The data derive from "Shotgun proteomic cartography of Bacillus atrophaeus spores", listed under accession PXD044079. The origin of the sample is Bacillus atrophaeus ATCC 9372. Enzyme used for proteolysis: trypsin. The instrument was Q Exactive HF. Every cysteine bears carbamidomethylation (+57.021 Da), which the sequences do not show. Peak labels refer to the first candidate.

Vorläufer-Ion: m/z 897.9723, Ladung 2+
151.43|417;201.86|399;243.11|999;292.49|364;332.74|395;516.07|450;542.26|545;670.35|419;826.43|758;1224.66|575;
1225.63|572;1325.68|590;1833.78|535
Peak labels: 243.11 (b3), 826.43 (y7), 1224.66 (y11), 542.26 (y4), 670.35 (y5)
Likeliest peptide: GANVQTGEVLGVKHEEK
Match confidence: 90%
Modified residues: none | Mass error: +1.6 ppm | Share of listed intensity explained: 47% | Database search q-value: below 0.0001 | Organism: Bacillus atrophaeus | Precursor neutral mass: 1793.930 Da